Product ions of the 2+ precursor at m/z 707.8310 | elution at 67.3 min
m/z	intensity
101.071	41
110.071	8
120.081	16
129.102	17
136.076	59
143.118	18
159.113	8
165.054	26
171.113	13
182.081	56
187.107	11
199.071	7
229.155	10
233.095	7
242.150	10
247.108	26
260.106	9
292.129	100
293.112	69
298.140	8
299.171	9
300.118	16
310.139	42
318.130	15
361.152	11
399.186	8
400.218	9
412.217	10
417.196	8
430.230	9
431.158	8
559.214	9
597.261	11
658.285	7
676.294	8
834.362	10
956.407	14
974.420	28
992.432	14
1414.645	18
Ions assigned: 101.07: imm(Q) | 136.08: imm(Y) | 143.12: internal GI-CO | 159.11: a2 | 171.11: internal GI | 182.08: y1 | 187.11: b2 | 233.10: internal TM | 242.15: internal IQ | 260.11: internal MQ | 292.13: y2-H2O | 293.11: y2-NH3 | 298.14: b3-H2O | 299.17: internal GIQ | 300.12: internal SET-H2O | 310.14: y2 | 318.13: internal SET | 361.15: internal TMQ | 399.19: b4-H2O | 400.22: internal TGIQ | 417.20: b4 | 658.29: b6-H2O | 676.29: b6 | 834.36: b8 | 974.42: b10-H2O | 992.43: b10 | 1414.65: p
Candidates, best first:
1. VSETMQSATGIQY (confidence 0.99)
Mods: none | Calculated monoisotopic mass: 1413.6446 Da | Mass error: +2.0 ppm | Bonds covered: 7 of 12 | Species: Homo sapiens | Observed mass: 1413.647 Da | Order not shown by the fragments: V1-S2, E3-T4, M5-Q6, S7-A8, T9-G10

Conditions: The sample was sourced from Homo sapiens. Sample details: extract: MHC class I immunoprecipitated peptides. The spectra come from peptides that were not subjected to protease digestion. The peptides were measured on orbitrap.